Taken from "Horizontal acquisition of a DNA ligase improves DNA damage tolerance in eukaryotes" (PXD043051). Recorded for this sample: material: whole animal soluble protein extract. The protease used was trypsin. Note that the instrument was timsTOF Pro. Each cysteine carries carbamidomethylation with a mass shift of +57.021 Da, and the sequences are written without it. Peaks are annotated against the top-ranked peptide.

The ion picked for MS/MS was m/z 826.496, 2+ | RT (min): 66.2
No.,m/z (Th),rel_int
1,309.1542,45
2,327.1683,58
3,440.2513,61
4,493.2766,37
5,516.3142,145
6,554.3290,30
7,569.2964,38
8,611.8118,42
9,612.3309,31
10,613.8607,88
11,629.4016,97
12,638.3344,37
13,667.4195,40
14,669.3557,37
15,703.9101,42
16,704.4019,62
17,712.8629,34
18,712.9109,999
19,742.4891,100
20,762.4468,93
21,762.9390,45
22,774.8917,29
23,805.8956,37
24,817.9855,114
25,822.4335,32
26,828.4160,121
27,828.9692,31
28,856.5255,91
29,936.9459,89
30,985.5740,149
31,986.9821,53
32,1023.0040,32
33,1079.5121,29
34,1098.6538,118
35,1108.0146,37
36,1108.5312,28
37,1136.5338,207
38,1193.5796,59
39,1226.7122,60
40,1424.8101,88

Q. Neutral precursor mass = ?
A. Subtract 1.00728 from the m/z and multiply the result by 2: 1650.977 Da.

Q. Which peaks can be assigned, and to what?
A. 516.31 -> y4, 629.40 -> y5, 742.49 -> y6, 856.53 -> y7, 985.57 -> y8, 1098.65 -> y9, 1226.71 -> y10, 613.86 -> y10^2, 1424.81 -> y12, 712.91 -> y12^2, 762.45 -> y13^2, 554.33 -> b5, 667.42 -> b6, 703.91 -> y12-H2O^2, 704.40 -> y12-NH3^2, 817.99 -> precursor-NH3^2, 309.15 -> internal PTQ-H2O, 327.17 -> internal PTQ, 440.25 -> internal PTQI, 569.30 -> internal PTQIE

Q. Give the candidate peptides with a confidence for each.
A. KVPTQIENLILIDR
Assignment confidence: 0.99

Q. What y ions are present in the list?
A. y4, y5, y6, y7, y8, y9, y10, y12 and y13.

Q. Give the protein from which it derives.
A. Uncharacterized protein (OKA104_LOCUS16036, A0A815LPV1, Adineta steineri), residues 245 to 258 (not unique: other genes encoding it, 2).

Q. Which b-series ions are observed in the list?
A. b5 and b6.

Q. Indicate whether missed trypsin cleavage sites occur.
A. The chain stayed uncut after K1, which makes 1.